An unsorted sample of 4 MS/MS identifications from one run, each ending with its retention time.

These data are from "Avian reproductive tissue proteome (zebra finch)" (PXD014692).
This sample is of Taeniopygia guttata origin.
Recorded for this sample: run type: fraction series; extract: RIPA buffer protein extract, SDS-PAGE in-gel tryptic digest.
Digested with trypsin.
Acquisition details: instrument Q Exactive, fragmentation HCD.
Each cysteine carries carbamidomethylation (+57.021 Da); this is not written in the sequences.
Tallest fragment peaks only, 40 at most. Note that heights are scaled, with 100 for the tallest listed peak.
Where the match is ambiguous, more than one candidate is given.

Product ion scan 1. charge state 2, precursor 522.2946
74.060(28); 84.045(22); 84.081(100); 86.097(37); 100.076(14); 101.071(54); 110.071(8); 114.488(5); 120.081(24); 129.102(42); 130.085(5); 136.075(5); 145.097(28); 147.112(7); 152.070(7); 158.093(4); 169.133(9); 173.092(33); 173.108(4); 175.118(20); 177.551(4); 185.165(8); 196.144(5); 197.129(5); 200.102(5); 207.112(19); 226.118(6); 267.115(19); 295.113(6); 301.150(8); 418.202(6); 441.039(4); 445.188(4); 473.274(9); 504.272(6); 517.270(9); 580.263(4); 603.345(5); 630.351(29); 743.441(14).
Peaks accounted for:
- 74.060: a1
- 84.045: imm(E-H2O)
- 86.097: imm(L/I)
- 101.071: imm(Q)
- 145.097: a2
- 158.093: y1-NH3
- 173.092: b2
- 175.118: y1
- 301.150: b3
- 418.202: y3
- 517.270: y4
- 630.351: y5
- 743.441: y6
Top candidate: TAQIIVNER (high, 99%)
Retention time: 43.1 min

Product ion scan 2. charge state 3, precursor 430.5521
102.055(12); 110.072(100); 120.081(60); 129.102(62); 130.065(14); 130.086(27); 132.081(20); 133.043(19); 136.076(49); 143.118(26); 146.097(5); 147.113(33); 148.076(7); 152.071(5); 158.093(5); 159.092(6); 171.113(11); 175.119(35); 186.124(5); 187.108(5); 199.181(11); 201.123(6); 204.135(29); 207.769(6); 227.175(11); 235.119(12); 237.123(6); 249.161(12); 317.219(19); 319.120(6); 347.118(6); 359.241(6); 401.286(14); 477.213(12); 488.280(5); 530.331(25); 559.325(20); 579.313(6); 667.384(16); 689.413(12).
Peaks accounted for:
- 102.055: imm(E)
- 110.072: imm(H)
- 133.043: a1
- 136.076: imm(Y)
- 158.093: y1-NH3
- 159.092: imm(W)
- 175.119: y1
- 319.120: a2
- 347.118: b2
- 401.286: y3
- 530.331: y4
- 667.384: y5
Top candidate: CWYIHELLR (high, 99%)
Retention time: 121.4 min

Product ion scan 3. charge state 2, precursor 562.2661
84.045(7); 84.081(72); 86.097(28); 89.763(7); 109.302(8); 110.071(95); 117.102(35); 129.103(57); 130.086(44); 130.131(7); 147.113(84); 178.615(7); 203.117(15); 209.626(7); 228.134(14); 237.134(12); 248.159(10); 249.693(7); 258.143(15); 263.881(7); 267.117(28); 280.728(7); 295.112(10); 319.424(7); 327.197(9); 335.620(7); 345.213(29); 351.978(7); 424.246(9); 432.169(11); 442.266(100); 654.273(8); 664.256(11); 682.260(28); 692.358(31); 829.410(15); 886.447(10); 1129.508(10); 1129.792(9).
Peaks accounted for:
- 84.081: imm(K-NH3)
- 110.071: imm(H)
- 129.103: y1-H2O
- 130.086: y1-NH3
- 147.113: y1
- 248.159: y2
- 267.117: a2
- 295.112: b2
- 327.197: y3-H2O
- 345.213: y3
- 432.169: b3
- 442.266: y4
- 654.273: a5
- 664.256: b5-H2O
- 682.260: b5
- 692.358: y6
- 829.410: y7
Top candidate: M(ox)FHSYPPTK (high, 99%)
Retention time: 39.9 min

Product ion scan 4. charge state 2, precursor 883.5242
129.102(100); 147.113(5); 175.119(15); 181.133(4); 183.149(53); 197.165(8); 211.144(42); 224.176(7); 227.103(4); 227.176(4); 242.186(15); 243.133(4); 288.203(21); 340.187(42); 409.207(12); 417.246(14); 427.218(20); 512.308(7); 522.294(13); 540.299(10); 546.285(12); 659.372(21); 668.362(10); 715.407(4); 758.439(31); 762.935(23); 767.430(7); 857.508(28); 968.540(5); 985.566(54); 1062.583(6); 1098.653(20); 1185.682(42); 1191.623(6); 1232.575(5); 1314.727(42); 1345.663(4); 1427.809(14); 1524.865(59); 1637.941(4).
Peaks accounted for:
- 175.119: y1
- 183.149: internal LP-CO
- 211.144: internal LP
- 224.176: b2-H2O
- 242.186: b2
- 243.133: internal LE
- 288.203: y2
- 340.187: internal PLE
- 417.246: y3
- 427.218: internal PLES
- 540.299: internal PLESI
- 546.285: y4
- 659.372: y5
- 668.362: internal PLESIQ
- 758.439: y6
- 762.935: y13²⁺
- 857.508: y7
- 968.540: y8-NH3
- 985.566: y8
- 1098.653: y9
- 1185.682: y10
- 1314.727: y11
- 1427.809: y12
- 1524.865: y13
- 1637.941: y14
Top candidate: KLPLESIQVVLEELR (high, 99%)
Retention time: 202.8 min